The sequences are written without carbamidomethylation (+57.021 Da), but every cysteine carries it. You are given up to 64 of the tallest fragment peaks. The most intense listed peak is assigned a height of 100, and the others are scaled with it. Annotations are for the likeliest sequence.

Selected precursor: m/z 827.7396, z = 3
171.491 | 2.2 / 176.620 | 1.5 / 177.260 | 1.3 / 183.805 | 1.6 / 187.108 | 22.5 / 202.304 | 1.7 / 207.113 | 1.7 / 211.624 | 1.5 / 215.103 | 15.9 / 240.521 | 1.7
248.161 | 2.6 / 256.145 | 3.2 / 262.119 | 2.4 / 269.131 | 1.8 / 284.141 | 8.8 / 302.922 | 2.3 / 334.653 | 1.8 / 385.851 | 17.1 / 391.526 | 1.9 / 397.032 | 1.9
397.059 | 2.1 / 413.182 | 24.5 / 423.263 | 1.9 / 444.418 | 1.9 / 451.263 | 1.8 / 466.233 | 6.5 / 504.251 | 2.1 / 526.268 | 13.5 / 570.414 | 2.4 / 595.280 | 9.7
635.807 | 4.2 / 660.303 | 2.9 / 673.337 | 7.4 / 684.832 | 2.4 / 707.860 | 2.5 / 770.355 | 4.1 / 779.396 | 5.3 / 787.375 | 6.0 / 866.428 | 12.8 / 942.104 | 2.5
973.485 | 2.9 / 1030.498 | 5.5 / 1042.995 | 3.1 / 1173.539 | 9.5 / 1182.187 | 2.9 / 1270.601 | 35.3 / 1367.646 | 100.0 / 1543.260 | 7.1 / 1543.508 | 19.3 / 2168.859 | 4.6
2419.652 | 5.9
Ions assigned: y2 +TK at 248.161, y4 +SM at 466.233, y5 +E at 595.280, y7 +AI at 779.396, y8 +S at 866.428, y11 +GSY at 1173.539, y12 +P at 1270.601, y12++ at 635.807, y13 +P at 1367.646, b2 +DV at 215.103, a2 at 187.108, internal PW-CO at 256.145, internal FN at 262.119, internal PW at 284.141, internal PWE at 413.182, internal LPWE at 526.268, internal PWELF at 673.337, internal PWELFN at 787.375
Leading candidate: DVLPWELFNPPGSYSAIESMTK (90%)
Modified residues: none; Formula: C114H169N25O35S; Error: +1.5 ppm; Cleavages seen: 9 of 21; Observed mass: 2480.197 Da

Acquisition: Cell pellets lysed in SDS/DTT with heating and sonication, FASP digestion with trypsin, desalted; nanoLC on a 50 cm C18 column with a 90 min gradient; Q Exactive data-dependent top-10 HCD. Cleaved with trypsin. Acquisition instrument: Q Exactive.